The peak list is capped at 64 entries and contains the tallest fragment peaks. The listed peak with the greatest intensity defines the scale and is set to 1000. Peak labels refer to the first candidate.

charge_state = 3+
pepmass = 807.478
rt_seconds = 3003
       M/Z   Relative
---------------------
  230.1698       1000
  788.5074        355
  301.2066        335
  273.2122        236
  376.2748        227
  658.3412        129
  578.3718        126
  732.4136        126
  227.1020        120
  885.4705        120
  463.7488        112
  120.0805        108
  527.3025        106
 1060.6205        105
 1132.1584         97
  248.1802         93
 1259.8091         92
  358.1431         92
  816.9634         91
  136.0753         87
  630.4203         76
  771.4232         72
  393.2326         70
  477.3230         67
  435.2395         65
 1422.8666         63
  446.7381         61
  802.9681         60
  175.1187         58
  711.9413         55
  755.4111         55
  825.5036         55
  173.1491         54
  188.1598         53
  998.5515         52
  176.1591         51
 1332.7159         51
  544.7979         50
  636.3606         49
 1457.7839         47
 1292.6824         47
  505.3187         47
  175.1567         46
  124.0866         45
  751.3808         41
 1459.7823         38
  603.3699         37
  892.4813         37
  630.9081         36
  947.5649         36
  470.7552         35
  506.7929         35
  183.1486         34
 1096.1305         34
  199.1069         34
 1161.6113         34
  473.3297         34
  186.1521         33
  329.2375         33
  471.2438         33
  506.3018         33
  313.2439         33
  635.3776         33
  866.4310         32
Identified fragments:
136.0753 → imm. Y
199.1069 → int PE-CO
227.1020 → int PE
230.1698 → cleaved tag
273.2122 → a(1)
301.2066 → b(1)
358.1431 → int PEM
376.2748 → y(1)
477.3230 → y(2)
527.3025 → b(3)
578.3718 → y(3)
658.3412 → b(4)
711.9413 → y(9)(2+)
771.4232 → b(5)
788.5074 → y(5)
816.9634 → b(11)(2+)
825.5036 → y(11)(2+)
885.4705 → b(6)
947.5649 → y(13)(2+)
998.5515 → b(7)
1060.6205 → y(15)(2+)
1161.6113 → b(8)
1259.8091 → y(8)
1422.8666 → y(9)
Best hit: [TMT6plex]-APEMINLYGGK[TMT6plex]PITTK[TMT6plex]
Match probability: 99%
Next best: nothing close
PTMs: a TMT 6/10/11-plex tag on the N-terminus, a TMT 6/10/11-plex tag on K11 and a TMT 6/10/11-plex tag on K16 | Chemical formula: C102[13C]12H189N22[15N]3O29S | Matched intensity: 64% | Cleavages seen: 11 of 15 | From protein: BMP-2-inducible protein kinase (BMP2K, Q9NSY1) | Organism: Homo sapiens | Observed mass: 2419.412 Da

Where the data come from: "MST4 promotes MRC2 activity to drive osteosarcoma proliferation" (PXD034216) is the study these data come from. This sample is of Homo sapiens origin. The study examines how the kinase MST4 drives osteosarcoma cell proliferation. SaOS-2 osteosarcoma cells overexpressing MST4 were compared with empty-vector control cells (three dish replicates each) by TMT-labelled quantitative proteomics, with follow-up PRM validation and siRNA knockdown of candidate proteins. Experimental condition: strain: SaOS-2; material: osteosarcoma cells; tmt mix: MST4 overexpression and empty vector control, three replicates each. Proteolysis was carried out with trypsin. MS2 spectra: HCD, acquired on Orbitrap Fusion.